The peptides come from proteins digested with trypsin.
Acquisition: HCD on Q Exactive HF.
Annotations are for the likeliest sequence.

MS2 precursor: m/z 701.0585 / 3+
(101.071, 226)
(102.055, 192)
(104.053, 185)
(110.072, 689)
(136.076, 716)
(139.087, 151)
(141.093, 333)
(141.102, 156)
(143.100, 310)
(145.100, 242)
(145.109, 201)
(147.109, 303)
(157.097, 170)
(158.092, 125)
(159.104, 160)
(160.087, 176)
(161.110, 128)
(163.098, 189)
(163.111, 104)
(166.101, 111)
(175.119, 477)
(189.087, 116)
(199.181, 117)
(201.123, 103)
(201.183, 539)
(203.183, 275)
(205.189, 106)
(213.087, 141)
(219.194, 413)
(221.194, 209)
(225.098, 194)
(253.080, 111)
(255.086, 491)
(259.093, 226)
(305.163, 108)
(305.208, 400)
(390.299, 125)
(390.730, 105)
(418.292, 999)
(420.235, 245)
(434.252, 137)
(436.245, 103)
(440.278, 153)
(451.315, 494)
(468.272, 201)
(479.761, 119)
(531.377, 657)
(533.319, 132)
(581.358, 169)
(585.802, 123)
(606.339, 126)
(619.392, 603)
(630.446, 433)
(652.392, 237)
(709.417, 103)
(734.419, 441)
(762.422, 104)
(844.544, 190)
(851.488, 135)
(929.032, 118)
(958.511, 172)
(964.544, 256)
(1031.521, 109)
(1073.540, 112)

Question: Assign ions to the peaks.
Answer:
y1 +R 175.119
y5 619.392
y6 +N[+0.9840] 734.419
y7^2 +H 436.245
y8 +S 958.511
y8^2 479.761
y9 +N[+0.9840] 1073.540
y10^2 +P 585.802
b1 +[+304.2054]-L 418.292
b2 +L 531.377
b3 +V 630.446
b5 +VD 844.544
y1-NH3 158.092
y2-NH3 305.163
a1 390.299
imm H 110.072

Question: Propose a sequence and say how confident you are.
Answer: [+304.2054]-LLVVDSPN[+0.9840]SHN[+0.9840]LAIFR, 0.98